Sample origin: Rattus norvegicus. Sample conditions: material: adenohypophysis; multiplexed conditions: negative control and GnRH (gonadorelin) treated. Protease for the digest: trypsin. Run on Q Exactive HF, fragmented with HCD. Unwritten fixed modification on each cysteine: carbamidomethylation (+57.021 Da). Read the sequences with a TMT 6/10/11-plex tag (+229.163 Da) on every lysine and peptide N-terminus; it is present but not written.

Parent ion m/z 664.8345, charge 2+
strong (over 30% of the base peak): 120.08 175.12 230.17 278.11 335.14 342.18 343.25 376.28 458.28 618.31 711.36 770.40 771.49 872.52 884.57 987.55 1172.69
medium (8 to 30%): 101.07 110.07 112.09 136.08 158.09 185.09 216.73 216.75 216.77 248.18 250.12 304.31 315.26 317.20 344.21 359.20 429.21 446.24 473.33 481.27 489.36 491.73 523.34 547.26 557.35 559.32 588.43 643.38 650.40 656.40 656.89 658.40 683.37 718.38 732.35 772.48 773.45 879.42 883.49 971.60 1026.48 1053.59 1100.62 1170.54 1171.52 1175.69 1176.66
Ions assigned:
175.12 y1+ +R
711.36 y5+
317.20 b1+ +S
618.31 b3+ +WD
732.35 b4+ +N
879.42 b5+ +F
1026.48 b6+ +F
158.09 y1-NH3+
101.07 Q immonium
112.09 R-NH3 immonium
120.08 F immonium
230.17 tag ion
Suggested sequence: SWDNFFQR (confidence 98%)
Mods: only the fixed ones | Molecular formula: C59[13C]4H86N15[15N]O16 | Calculated monoisotopic mass: 1327.6512 Da | Share of listed intensity explained: 25% | Protein's organism: Rattus norvegicus | Neutral mass: 1327.654 Da